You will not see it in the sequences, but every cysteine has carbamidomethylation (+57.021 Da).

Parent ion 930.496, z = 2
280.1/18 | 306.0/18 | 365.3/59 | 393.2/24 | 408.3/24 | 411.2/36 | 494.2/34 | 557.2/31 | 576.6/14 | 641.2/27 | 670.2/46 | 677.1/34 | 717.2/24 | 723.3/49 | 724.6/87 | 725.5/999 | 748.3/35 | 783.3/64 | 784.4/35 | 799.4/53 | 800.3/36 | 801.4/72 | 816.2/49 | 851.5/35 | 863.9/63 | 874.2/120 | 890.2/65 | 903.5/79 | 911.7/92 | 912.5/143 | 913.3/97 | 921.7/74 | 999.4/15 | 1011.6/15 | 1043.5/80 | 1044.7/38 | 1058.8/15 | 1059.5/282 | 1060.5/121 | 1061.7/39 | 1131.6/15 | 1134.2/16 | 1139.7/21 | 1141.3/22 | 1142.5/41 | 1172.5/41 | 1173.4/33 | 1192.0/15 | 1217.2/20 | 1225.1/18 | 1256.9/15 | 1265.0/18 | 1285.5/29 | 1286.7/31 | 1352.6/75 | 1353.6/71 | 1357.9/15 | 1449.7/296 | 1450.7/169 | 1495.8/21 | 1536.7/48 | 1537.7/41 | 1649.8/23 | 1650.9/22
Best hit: LPLSPPLVEDSAFEPSR[+6.0201]
Estimated confidence: 99%
Could also be: n/a
Formula: C78[13C]6H132N20O27
Calculated monoisotopic mass: 1858.9772 Da
Intensity explained: 53%
Bonds covered: 11 of 16
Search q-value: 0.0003
Protein match: Molybdopterin synthase catalytic subunit (MOCS2, O96007)
Order taken from the database: P6-L7, E9-D10, S11-A12, P15-R17
Peak labels:
365.3 y3 +PSR[+6.0201]
494.2 y4 +E
641.2 y5 +F
799.4 y7 +SA
1043.5 y9 +ED
1142.5 y10 +V
1352.6 y12 +PL
1449.7 y13 +P
725.5 y13 2+
1536.7 y14 +S
1649.8 y15 +L
874.2 y16 2+ +P
411.2 b4
1495.8 b14
393.2 b4-H2O
921.7 p-H2O 2+
1353.6 y12 13C
1450.7 y13 13C
1537.7 y14 13C
1650.9 y15 13C

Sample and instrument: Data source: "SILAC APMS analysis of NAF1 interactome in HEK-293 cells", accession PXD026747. Taxonomy: Homo sapiens. Affinity purification of GFP-tagged H/ACA RNP proteins (NAF1, NHP2, GAR1) from inducible HEK293 cells with SILAC labelling against control cells without the tagged protein. The aim is to map the interactome and the assembly intermediates of box H/ACA RNPs. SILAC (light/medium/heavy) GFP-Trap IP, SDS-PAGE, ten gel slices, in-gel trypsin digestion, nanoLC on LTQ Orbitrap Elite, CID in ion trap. Sample conditions: strain: Flp-In T-REx 293; material: cells; time: 3 h induction. The digestion used trypsin. Data were collected on LTQ Orbitrap Elite. MS2 resolution: low (0.5 m/z tolerance).